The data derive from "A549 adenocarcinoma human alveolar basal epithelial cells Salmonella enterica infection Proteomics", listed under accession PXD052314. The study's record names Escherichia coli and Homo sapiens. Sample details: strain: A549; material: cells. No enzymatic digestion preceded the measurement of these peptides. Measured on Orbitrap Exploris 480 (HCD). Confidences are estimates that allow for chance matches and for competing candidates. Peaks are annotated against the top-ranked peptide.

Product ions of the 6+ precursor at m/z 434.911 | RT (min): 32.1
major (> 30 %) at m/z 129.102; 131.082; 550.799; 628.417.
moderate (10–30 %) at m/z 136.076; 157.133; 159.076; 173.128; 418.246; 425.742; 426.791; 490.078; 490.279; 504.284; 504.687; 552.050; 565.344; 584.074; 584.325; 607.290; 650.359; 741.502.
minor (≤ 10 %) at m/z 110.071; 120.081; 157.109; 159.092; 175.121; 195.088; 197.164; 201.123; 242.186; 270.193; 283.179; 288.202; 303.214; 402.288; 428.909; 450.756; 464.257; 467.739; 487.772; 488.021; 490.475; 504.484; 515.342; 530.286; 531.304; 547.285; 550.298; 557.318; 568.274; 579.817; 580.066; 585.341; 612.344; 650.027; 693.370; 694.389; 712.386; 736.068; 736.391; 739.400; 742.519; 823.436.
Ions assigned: a2 = 131.08, immonium Y = 136.08, y17^3 13C = 650.36, y4 = 565.34, b2 = 159.08, y17^3 = 650.03, y3 = 402.29, y9^2 = 547.29, y5 = 694.39, y1 = 175.12, y6 = 823.44, immonium W = 159.09, y2 = 303.21, y4^2 = 283.18, y1-H2O = 157.11, y7-NH3^2 = 467.74
Leading candidate: SALKAWGGKKENLKAAQEEYVKR
Est. probability: 90%
Modified residues: none
Monoisotopic mass: 2603.4184 Da
Intensity explained: 24%
Bond coverage: 9 of 22
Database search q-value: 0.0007
Organism: Homo sapiens
Measured neutral mass: 2603.422 Da
Order taken from the database: S1-A2, L3-W6, G7-K14, A15-Q17